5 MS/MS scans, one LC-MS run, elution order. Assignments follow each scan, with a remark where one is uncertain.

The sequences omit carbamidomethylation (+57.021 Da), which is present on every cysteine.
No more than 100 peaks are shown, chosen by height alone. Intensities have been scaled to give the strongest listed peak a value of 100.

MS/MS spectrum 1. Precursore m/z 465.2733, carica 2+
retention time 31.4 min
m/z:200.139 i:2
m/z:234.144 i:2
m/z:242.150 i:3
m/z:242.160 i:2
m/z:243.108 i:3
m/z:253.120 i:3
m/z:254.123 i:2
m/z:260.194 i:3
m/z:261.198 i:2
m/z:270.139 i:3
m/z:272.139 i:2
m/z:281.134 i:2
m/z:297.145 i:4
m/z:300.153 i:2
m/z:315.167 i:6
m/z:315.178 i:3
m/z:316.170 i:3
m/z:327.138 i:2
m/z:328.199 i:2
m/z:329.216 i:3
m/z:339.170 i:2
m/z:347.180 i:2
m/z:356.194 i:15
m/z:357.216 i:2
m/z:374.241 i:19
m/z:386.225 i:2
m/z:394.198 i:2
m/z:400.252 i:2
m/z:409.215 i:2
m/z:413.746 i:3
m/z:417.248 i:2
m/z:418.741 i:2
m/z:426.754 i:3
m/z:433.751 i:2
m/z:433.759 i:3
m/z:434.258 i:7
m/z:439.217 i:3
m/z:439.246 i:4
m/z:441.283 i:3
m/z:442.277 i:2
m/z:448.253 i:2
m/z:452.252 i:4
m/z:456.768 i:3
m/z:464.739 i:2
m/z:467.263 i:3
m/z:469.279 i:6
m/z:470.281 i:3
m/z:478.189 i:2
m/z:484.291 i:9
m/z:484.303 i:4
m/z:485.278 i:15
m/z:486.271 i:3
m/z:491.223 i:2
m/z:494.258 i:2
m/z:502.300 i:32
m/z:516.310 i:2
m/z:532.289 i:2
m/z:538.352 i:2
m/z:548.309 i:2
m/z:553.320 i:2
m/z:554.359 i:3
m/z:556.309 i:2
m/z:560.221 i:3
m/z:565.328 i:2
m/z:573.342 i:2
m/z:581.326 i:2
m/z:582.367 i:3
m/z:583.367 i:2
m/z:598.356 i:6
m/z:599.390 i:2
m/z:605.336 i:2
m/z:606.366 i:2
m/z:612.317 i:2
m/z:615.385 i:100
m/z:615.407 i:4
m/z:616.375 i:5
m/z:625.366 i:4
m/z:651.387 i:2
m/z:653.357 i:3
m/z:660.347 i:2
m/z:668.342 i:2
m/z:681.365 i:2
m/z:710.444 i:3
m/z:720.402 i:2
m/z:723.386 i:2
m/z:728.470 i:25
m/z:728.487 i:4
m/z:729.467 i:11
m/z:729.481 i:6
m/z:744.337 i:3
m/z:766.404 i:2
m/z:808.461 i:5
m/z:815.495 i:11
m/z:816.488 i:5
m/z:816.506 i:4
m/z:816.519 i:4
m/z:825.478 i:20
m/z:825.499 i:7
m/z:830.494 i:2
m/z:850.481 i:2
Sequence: NSILQNIK 95%
Monoisotopic mass: 928.5342 Da; Bond coverage: 6 of 7; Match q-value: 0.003; Order taken from the database: I7-K8
Marked peaks: int. LQ at 242.15; int. QN at 243.11; y2 at 260.19; b3 at 315.17; b3 isotope at 316.17; int. LQN at 356.19; y3-NH3 at 357.22; y3 at 374.24; p-NH3++ at 456.77; int. ILQN at 469.28; int. ILQN isotope at 470.28; y4-H2O at 484.29; y4-NH3 at 485.28; y4 at 502.30; b5 at 556.31; y5-NH3 at 598.36; y5 at 615.39; y6 at 728.47; y6 isotope at 729.47; b7-NH3 at 766.40; y7 at 815.50; y7 isotope at 816.51

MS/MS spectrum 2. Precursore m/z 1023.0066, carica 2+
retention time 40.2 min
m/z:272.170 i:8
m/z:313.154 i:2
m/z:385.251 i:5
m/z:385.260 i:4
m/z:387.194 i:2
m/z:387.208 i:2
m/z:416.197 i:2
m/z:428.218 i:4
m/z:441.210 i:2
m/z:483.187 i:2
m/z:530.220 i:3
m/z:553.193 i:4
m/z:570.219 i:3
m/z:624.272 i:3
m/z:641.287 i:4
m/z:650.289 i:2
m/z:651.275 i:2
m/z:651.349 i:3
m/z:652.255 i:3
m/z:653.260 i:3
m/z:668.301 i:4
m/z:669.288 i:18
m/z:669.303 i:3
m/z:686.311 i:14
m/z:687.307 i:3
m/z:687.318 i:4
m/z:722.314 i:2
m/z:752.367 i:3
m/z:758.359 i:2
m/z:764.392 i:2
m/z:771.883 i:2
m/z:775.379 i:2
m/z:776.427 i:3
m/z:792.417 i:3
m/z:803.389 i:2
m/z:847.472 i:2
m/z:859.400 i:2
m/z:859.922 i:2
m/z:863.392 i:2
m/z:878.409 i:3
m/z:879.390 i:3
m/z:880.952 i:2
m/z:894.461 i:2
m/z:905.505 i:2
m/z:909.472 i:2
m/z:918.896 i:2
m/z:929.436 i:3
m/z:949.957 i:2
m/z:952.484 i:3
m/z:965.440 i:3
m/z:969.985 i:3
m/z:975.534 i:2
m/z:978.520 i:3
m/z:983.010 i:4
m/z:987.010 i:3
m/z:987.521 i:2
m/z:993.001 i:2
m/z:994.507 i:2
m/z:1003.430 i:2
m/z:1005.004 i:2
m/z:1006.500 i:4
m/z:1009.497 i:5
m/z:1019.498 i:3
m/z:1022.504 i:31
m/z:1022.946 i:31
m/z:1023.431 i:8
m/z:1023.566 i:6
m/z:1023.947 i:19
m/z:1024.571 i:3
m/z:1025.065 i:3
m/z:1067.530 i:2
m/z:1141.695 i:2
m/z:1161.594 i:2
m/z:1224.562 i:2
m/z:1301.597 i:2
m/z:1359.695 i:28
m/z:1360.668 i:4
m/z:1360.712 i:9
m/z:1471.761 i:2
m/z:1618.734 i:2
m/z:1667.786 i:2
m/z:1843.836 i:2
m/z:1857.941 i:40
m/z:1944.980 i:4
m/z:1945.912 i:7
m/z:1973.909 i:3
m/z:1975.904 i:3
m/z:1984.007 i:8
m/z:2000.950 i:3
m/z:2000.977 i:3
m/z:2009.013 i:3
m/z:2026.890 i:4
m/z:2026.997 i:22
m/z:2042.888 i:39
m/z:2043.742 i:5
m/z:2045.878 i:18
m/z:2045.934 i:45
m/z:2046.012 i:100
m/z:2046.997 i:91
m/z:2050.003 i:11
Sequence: unassigned

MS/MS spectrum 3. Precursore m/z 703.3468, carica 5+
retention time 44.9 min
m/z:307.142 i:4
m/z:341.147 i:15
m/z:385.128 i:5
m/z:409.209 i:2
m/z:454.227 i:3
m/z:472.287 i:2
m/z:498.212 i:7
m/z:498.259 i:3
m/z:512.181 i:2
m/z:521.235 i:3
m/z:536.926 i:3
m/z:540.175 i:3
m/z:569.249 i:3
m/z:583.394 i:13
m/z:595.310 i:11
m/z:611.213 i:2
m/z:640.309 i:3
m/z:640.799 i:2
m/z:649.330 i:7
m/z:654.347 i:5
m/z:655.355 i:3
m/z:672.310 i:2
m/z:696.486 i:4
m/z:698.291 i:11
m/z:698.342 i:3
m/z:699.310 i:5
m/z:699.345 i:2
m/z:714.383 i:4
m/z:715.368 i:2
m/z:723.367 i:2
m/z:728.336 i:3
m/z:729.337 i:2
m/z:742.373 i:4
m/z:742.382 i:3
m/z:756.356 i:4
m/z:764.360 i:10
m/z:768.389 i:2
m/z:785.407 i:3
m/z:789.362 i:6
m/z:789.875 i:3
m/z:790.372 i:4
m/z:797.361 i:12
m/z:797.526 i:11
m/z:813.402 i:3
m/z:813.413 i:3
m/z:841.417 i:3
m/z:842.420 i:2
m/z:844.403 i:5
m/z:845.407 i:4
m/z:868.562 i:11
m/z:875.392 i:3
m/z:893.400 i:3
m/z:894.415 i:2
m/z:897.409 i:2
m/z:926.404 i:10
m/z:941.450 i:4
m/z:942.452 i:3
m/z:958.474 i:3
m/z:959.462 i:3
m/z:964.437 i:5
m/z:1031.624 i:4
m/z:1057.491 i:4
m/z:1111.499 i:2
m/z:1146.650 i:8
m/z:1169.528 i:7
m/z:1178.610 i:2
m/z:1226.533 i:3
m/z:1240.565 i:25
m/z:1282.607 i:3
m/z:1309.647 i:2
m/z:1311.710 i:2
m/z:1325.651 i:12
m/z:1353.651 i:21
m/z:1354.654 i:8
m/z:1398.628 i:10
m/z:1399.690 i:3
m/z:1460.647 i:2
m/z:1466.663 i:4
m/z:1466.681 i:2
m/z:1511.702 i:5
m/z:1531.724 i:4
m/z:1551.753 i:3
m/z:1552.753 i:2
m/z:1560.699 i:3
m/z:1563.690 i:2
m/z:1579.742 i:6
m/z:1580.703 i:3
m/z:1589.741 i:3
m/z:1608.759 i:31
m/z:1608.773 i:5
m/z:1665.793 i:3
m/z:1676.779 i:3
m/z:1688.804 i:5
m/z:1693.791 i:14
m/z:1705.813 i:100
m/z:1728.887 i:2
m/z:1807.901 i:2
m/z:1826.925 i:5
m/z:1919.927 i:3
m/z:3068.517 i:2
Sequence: no peptide assigned
Some peaks fit a peptide that may have been co-isolated: SHCIAEVEKDAIPENLPPLTADFAEDKDVCK [z=5] - y2 at 307.14; b3 at 385.13; b4 at 498.21; y4 at 521.24; b5 at 569.25; y5 at 649.33; b6 at 698.29; y6 at 764.36; b7 at 797.36; y7 at 893.40; b8 at 926.40; y8 at 964.44; b10 at 1169.53; y10 at 1226.53; b11 at 1240.57; b12 at 1353.65; y12 at 1398.63; y13 at 1511.70; b14 at 1579.74; y14 at 1608.76; b15 at 1693.79; y15 at 1705.81

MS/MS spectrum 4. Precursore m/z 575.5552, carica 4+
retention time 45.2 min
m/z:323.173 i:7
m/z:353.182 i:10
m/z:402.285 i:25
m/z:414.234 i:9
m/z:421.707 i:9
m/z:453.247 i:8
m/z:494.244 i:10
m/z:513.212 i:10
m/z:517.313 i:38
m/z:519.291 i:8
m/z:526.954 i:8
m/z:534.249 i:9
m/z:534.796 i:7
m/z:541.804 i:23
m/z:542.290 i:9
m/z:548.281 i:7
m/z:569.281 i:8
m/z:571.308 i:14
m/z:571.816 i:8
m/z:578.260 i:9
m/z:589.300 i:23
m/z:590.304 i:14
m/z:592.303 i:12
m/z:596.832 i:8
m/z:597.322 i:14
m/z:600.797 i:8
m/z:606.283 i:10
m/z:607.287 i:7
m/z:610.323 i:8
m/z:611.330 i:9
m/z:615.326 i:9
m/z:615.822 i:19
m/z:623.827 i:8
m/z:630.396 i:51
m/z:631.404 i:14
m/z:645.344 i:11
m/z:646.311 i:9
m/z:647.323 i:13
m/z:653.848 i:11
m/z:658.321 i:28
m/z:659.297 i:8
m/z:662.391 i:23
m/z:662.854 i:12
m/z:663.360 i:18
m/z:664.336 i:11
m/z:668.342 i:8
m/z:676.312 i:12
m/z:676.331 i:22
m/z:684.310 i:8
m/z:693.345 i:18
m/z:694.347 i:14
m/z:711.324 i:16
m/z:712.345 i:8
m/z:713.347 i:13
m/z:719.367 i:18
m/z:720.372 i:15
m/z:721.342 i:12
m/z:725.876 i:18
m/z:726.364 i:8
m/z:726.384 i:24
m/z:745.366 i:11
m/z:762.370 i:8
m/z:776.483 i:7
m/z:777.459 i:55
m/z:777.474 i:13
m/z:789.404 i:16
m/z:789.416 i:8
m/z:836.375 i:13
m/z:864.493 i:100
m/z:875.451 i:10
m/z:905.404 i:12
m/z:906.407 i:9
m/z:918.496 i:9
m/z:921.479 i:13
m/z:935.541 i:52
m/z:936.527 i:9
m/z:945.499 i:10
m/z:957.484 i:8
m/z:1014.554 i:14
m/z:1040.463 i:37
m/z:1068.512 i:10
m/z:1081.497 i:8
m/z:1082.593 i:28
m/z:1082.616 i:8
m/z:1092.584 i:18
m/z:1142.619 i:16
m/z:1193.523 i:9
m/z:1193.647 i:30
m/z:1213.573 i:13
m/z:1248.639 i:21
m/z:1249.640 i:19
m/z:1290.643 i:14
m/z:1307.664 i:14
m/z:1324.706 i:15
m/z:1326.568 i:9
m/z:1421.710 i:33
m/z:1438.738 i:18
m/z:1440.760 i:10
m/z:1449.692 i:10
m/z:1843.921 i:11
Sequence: no reliable match

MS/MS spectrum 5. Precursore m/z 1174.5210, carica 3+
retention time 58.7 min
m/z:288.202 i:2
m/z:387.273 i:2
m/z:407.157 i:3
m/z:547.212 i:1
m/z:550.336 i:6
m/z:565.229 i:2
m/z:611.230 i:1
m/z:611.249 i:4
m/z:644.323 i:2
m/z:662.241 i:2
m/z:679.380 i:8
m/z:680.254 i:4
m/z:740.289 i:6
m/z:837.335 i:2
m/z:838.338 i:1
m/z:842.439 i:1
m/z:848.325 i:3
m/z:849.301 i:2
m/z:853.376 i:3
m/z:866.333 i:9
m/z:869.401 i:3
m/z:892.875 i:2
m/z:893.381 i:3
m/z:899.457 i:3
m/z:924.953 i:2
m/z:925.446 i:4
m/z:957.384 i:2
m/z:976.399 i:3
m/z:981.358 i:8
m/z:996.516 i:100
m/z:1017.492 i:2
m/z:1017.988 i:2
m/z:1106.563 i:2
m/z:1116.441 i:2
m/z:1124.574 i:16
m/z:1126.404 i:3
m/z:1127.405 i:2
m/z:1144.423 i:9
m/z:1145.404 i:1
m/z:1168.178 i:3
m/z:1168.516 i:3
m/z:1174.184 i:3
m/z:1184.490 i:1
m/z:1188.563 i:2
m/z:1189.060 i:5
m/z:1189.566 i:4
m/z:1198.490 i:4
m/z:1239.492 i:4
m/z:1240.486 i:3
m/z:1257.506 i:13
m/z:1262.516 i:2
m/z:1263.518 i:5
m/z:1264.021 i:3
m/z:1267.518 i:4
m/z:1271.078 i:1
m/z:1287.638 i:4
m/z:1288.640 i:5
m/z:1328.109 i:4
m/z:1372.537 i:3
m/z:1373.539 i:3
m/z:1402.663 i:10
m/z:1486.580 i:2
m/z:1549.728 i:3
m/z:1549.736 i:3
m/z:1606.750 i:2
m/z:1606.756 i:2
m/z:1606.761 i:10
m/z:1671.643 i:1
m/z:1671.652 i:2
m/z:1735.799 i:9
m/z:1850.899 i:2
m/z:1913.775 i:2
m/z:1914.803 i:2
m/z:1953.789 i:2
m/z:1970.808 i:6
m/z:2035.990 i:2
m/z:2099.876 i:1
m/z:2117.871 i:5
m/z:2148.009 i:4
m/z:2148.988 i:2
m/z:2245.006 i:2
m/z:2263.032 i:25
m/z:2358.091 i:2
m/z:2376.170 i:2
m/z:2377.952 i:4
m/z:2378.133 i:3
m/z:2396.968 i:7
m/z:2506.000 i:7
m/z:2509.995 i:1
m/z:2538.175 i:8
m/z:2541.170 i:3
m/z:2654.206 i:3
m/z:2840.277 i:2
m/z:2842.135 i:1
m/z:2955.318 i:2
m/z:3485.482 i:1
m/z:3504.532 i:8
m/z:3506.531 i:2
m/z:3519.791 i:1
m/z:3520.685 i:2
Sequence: unidentified
Some peaks fit a peptide that may have been co-isolated: ESFSNDWDYIDNGQIEGFDYQPGYEYVLR [z=3] - y2 at 288.20; y3 at 387.27; y4 at 550.34; b5 at 565.23; y5 at 679.38; b6 at 680.25; y6 at 842.44; b7 at 866.33; y7 at 899.46; b8 at 981.36; y8 at 996.52; y9 at 1124.57; b9 at 1144.42; b10 at 1257.51; y10 at 1287.64; b11 at 1372.54; y11 at 1402.66; b12 at 1486.58; y12 at 1549.74; y13 at 1606.76; b14 at 1671.65; y14 at 1735.80; b16 at 1913.78; b17 at 1970.81; b18 at 2117.87; y18 at 2148.01; y19 at 2263.03; y22 at 2654.21; y23 at 2840.28; y24 at 2955.32

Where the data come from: Sample source (organism): Chryseobacterium nematophagum. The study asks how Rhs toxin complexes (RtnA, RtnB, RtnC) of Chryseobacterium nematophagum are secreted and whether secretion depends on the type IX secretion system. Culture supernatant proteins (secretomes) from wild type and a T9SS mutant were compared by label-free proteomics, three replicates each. The sample: material: culture supernatant (secreted proteins); time: overnight culture; extract: TCA precipitation. The protease used was trypsin. The measurements were made on timsTOF HT.